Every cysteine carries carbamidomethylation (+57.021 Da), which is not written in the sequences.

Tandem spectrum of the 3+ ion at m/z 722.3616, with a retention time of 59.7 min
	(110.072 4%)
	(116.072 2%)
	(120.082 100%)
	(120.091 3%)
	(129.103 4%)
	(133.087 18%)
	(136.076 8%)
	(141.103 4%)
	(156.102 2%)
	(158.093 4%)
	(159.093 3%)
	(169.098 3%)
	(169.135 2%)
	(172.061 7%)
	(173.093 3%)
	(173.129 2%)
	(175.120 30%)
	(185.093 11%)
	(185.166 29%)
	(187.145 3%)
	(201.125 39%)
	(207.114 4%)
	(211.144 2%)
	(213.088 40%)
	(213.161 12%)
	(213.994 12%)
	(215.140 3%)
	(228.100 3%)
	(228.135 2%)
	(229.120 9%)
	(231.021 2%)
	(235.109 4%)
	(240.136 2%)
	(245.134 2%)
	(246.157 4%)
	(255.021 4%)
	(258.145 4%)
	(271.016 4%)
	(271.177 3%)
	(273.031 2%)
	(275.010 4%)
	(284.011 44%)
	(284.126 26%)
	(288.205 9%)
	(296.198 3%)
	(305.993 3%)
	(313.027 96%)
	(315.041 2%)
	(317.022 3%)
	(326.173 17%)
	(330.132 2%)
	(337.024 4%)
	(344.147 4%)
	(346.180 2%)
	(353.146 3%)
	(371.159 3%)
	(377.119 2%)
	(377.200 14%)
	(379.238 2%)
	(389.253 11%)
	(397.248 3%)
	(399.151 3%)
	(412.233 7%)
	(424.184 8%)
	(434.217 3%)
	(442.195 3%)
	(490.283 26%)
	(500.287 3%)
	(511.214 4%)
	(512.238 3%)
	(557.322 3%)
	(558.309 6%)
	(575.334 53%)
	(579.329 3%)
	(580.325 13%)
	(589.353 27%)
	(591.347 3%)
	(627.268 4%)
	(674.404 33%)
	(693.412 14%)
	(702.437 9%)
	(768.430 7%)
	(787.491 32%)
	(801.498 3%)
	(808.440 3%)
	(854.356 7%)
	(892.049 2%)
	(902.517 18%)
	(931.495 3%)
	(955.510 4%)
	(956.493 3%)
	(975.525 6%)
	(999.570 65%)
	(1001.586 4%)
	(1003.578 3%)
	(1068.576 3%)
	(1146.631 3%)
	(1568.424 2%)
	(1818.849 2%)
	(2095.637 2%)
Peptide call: VEDPADSASFFPDLVWTLR
Confidence: 0.99
Modifications: none
Calculated mass: 2164.0477 Da
Cleavages seen: 13 of 18
Source protein: Guanylate-binding protein 5 (GBP5, Q96PP8)
Observed mass: 2164.063 Da
Order not shown by the fragments: V1-E2, P4-A5, S7-F10
Peak assignments:
- 120.082: imm. F
- 141.103: int(PA-CO)
- 158.093: y1-NH3
- 159.093: imm. W
- 169.098: int(PA)
- 175.120: y1
- 185.093: int(DP-CO)
- 185.166: int(LV-CO)
- 187.145: int(TL-CO)
- 201.125: a2
- 207.114: int(SF-CO)
- 213.088: int(DP)
- 213.161: int(LV)
- 215.140: int(TL)
- 229.120: b2
- 235.109: int(SF)
- 271.177: y2-NH3
- 284.126: int(DPA)
- 288.205: y2
- 326.173: int(PDL)
- 344.147: b3
- 371.159: int(PADS)
- 389.253: y3
- 399.151: int(DPAD)
- 442.195: int(PADSA)
- 500.287: y8^2
- 512.238: b5
- 557.322: y4-H2O
- 558.309: y4-NH3
- 575.334: y4
- 627.268: b6
- 674.404: y5
- 787.491: y6
- 854.356: b9-H2O
- 902.517: y7
- 999.570: y8
- 1146.631: y9

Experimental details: In terms of species, the sample is from Homo sapiens. The proteins were cleaved with trypsin. MS2 fragmentation method: HCD.